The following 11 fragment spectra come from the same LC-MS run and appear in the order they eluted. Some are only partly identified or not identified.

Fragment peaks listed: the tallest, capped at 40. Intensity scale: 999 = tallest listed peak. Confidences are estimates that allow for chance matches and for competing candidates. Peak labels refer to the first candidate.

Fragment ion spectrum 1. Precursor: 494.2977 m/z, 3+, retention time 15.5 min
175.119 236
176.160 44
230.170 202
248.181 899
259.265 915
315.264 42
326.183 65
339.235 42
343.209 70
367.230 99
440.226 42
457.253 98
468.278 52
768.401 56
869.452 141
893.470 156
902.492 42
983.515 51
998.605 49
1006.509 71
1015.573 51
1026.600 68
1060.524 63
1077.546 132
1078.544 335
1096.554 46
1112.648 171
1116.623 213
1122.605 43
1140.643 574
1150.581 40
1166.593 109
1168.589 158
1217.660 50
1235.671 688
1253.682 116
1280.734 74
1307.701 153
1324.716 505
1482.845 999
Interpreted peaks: no ion series assigned
Proposed peptide: unassigned

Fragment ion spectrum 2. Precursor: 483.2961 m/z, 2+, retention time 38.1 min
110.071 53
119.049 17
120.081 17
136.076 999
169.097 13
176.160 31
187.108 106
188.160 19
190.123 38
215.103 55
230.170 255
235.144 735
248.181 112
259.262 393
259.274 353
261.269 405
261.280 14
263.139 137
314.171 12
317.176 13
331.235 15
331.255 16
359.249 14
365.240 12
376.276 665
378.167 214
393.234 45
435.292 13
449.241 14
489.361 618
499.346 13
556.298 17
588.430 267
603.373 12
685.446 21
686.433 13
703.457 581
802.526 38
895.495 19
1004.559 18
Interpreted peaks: no ion series assigned
Proposed peptide: no peptide assigned

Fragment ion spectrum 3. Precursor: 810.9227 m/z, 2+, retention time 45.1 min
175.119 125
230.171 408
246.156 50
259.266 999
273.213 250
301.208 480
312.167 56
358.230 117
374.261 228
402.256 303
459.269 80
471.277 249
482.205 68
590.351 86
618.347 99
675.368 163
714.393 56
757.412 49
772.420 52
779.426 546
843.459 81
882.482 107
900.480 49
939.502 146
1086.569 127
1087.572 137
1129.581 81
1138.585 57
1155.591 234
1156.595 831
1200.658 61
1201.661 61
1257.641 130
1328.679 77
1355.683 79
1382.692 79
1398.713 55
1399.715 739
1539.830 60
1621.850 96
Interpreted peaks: no ion series assigned
Proposed peptide: not identified

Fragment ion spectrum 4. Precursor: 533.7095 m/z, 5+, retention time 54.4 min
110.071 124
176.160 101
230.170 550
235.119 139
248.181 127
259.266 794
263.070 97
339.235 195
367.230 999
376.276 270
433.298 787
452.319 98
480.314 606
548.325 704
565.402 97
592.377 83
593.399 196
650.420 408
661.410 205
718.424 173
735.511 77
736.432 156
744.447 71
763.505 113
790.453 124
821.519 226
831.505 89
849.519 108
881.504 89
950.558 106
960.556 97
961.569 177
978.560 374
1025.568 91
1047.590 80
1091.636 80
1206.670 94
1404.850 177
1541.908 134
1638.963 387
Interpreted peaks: no ion series assigned
Proposed peptide: no peptide assigned

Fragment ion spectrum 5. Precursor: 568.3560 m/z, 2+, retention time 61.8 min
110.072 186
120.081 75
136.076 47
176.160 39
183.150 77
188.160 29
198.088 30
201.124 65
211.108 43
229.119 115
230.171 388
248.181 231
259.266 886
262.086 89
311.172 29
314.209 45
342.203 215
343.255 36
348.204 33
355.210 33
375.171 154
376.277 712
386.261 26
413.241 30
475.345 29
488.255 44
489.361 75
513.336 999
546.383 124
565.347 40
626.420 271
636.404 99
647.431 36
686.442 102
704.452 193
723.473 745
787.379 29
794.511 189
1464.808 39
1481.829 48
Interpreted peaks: no ion series assigned
Proposed peptide: unknown

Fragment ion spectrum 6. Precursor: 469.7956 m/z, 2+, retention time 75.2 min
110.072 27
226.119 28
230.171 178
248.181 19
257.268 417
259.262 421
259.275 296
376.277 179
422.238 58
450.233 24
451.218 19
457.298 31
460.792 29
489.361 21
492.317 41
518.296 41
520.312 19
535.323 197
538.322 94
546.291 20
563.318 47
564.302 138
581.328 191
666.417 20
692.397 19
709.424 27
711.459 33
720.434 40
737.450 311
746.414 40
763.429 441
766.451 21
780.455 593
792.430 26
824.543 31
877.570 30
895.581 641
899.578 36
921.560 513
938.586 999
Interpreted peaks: no ion series assigned
Proposed peptide: not identified

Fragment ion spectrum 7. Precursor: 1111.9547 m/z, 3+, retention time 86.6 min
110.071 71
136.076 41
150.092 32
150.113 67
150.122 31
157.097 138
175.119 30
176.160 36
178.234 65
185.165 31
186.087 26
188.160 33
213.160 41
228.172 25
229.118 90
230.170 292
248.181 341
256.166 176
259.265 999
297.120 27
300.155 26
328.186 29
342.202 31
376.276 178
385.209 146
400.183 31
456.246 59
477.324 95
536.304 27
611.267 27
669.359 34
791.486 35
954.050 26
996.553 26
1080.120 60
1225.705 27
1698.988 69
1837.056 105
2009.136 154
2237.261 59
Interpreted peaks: no ion series assigned
Proposed peptide: unassigned

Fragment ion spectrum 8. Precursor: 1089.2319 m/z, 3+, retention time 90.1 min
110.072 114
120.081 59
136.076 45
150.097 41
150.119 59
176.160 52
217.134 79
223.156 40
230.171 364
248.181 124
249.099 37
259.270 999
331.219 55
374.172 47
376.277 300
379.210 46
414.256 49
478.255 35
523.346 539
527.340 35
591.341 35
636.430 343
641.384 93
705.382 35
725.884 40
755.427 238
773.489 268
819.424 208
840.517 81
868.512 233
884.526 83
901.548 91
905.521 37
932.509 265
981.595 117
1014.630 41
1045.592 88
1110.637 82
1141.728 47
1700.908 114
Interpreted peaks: no ion series assigned
Proposed peptide: unassigned
Part of the spectrum fits: (tmt)-TM(ox)LNNIIENNDGPFENSTIQHIFK(tmt)/3 at m/z 1088.57, with y1 376.277, b2 478.255, y2 523.346, b3 591.341, y3 636.430, b4 705.382, y4 773.489, b5 819.424, y5 901.548, b6 932.509, y6 1014.630, b7 1045.592

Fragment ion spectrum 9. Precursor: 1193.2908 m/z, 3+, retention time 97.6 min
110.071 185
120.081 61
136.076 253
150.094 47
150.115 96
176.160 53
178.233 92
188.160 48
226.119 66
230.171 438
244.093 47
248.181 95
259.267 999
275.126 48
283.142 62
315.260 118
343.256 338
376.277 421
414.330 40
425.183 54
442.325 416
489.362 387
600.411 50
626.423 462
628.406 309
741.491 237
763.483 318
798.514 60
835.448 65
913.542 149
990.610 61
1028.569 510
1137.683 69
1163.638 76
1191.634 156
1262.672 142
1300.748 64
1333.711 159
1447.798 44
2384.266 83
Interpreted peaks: no ion series assigned
Proposed peptide: unknown

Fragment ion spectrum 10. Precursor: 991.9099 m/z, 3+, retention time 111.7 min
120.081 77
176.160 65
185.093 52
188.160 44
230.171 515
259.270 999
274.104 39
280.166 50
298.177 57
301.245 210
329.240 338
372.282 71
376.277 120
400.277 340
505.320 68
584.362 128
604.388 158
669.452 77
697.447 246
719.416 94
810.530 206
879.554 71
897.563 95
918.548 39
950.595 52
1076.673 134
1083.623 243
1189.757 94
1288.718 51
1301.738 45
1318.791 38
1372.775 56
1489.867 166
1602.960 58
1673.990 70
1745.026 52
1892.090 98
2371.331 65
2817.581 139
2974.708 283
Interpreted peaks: no ion series assigned
Proposed peptide: unidentified
Part of the spectrum fits: (tmt)-VAPSILSADFAALGNEIK(tmt)DVEK(tmt)/3 at m/z 992.25, with y1 376.277, b2 400.277, y2 505.320, b4 584.362, y3 604.388, b5 697.447, y4 719.416, b6 810.530, b7 897.563, y5 1076.673, b9 1083.623, y6 1189.757, b11 1301.738, y7 1318.791, b12 1372.775, y9 1489.867, y11 1673.990, y12 1745.026, y13 1892.090, b19 2371.331

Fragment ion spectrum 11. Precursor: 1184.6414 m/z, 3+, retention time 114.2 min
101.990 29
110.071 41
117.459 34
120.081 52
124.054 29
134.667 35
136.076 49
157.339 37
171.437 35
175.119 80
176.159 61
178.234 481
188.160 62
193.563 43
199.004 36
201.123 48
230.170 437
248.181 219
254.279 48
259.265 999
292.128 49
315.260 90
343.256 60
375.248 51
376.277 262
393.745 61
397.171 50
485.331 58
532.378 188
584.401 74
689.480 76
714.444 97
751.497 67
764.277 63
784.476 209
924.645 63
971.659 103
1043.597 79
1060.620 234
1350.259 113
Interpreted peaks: no ion series assigned
Proposed peptide: not identified

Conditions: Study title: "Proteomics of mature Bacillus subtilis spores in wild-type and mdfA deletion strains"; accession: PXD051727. The sample under study is from Bacillus subtilis PY79. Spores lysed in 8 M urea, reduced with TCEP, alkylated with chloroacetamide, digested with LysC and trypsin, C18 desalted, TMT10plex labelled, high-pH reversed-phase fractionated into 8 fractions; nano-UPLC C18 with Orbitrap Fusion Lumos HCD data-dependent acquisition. Experimental condition: strain: PY79; material: mature spores; extract: high pH reversed-phase peptide fraction; fraction: 5. The digesting enzyme was trypsin.